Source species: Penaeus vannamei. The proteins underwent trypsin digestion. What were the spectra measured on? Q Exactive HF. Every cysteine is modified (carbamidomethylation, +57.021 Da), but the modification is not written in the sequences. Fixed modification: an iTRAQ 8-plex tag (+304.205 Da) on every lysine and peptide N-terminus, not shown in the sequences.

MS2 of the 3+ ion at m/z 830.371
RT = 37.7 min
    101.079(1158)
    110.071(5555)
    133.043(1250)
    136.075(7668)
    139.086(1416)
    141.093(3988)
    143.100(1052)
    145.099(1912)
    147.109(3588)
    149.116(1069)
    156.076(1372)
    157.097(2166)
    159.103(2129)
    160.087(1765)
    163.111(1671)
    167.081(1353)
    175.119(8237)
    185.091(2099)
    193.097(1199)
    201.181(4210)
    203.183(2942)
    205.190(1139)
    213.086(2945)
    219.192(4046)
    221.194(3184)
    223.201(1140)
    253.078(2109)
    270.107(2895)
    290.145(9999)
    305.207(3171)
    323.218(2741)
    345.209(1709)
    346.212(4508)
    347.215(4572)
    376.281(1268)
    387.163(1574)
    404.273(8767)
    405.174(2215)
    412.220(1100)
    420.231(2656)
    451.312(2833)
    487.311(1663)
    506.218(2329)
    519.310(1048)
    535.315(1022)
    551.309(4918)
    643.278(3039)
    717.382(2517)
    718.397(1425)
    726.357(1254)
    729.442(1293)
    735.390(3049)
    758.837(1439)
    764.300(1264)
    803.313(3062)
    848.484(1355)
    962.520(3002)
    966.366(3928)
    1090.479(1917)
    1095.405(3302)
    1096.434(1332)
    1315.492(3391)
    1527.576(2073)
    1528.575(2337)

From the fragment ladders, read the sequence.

The precursor appears at m/z 830.371 with charge 3+; its neutral mass is 2488.091 Da.

The y-ion series, read from the C-terminus, with a start of 19.018 (water plus a proton):
y1 175.119: +156.101 = R
y2 290.145: +115.026 = D
y3 405.174: +115.029 = D
y4 506.218: +101.044 = T
y5 643.278: +137.060 = H
y6 803.313: +160.035 = C(+57.02)
y7 966.366: +163.053 = Y
y8 1095.405: +129.039 = E
y10 1315.492: +220.087 = a gap consistent with G + Y
y12 1527.576: +212.084 = a gap consistent with D + P
Difference between MH+ and the last y ion: 961.52 = a stretch of undetermined residues

The b series is read from the N-terminus and starts from a proton (1.007):
b1 404.273: +403.266 = V with the terminal +304.21
b2 551.309: +147.036 = M(+15.99)
b4 735.390: +184.081 = a gap consistent with P + S
b5 848.484: +113.094 = L/I
b6 962.520: +114.036 = N

Sequence with mass gaps: VM(+15.99)[gap 184.081]LN[gap 212.084][gap 220.087]EYCHTDDR. L stands for leucine or isoleucine, which have the same mass.

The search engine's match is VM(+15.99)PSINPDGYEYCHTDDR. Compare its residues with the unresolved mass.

184.081: PS, 184.085 by calculation
212.084: PD, 212.080 by calculation
220.087: GY, 220.085 by calculation
The peptide's calculated mass is 2488.094 Da.

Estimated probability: 0.90
Alternative assignments: VMP(+15.99)SINPDGYEYCHTDDR | 0.05
What each peak is (first sequence):
imm(H)	110.071
imm(C(cam))	133.043
imm(Y)	136.075
internal PS-CO	157.097
internal PS-H2O	167.081
y1+	175.119
internal PS	185.091
internal PD	213.086
internal PDG	270.107
y2+	290.145
a1+	376.281
y3-H2O+	387.163
b1+	404.273
y3+	405.174
internal PSIN	412.220
y4+	506.218
b2+	551.309
y5+	643.278
b4-H2O+	717.382
b4+	735.390
y12++	764.300
y6+	803.313
b5+	848.484
b6+	962.520
y7+	966.366
y8+	1095.405
y10+	1315.492
y12+	1527.576
y12+ isotope	1528.575